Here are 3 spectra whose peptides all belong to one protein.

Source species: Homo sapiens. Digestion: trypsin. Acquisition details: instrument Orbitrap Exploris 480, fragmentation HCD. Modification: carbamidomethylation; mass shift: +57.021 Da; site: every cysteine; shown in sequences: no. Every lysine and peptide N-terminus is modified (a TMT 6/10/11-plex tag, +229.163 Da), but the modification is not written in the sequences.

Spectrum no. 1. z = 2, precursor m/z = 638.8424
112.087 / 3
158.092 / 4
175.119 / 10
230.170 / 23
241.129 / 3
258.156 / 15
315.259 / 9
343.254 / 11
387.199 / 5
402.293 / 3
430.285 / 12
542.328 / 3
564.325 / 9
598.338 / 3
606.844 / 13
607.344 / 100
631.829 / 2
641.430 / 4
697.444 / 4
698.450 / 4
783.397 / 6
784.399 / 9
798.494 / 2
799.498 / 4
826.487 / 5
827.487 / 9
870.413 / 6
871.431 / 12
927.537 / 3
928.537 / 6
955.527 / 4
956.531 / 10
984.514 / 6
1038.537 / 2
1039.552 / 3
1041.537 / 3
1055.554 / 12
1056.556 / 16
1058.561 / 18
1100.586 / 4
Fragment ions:
y1+ +R: 175.119
b1+ +L: 343.254
b2+ +S: 430.285
b5+ +PLG: 697.444
b6+ +E: 826.487
b7+ +E: 955.527
y1-NH3+: 158.092
y2-CH4SO+: 258.156
y3-CH4SO+: 387.199
y7-CH4SO+: 783.397
a1+: 315.259
a2+: 402.293
a6+: 798.494
a7+: 927.537
p-CH4SO++: 606.844
imm R-NH3: 112.087
whole tag: 230.170
Leading candidate: LSPLGEEM(ox)R, firm, 99%

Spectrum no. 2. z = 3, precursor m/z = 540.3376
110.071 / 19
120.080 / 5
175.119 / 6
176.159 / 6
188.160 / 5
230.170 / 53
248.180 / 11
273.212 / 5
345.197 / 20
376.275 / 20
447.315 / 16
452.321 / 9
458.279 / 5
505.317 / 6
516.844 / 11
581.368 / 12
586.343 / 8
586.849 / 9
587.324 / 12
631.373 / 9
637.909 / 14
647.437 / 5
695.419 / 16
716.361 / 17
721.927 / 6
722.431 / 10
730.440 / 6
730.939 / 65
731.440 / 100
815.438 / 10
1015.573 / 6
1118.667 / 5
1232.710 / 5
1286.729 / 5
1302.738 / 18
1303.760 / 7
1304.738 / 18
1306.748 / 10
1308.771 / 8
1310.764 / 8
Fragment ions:
y1+ +K: 376.275
y2+ +A: 447.315
y4++ +VK: 452.321
y5++ +E: 516.844
y6++ +E: 581.368
y7++ +L: 637.909
b1+ +D: 345.197
b2+ +L: 458.279
b3+ +E: 587.324
b4+ +E: 716.361
b5+ +V: 815.438
b6++ +K: 586.849
whole tag: 230.170
Leading candidate: DLEEVKAK, firm, 99%

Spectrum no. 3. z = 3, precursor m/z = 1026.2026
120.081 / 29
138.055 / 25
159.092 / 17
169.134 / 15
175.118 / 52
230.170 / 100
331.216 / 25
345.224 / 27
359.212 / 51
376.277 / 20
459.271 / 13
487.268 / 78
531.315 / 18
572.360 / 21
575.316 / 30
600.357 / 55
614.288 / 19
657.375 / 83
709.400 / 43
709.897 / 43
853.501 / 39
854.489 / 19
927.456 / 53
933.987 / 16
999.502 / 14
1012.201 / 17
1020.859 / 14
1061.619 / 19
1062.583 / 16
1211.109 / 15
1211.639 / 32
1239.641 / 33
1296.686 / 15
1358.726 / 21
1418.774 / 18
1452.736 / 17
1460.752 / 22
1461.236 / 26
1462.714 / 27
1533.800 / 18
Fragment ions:
y1+ +R: 175.118
y3+ +GL: 345.224
y5+ +TE: 575.316
y7+ +KE: 1061.619
y7++: 531.315
y10++ +NLE: 709.400
b1+ +E: 359.212
b2+ +Q: 487.268
b3+ +L: 600.357
b4+ +G: 657.375
b6+ +PV: 853.501
b9+ +TQE: 1211.639
b10+ +F: 1358.726
a1+: 331.216
a2+: 459.271
a3+: 572.360
imm F: 120.081
imm W: 159.092
whole tag: 230.170
y10++ isotope: 709.897
Leading candidate: EQLGPVTQEFWDNLEKETEGLR, firm, 99%

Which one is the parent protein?
Apolipoprotein A-I (APOA1, P02647).

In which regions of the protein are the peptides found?
EQLGPVTQEFWDNLEKETEGLR (86-107), DLEEVKAK (113-120), LSPLGEEMR (165-173).

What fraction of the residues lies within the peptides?
39 of 267 residues, which is 15%.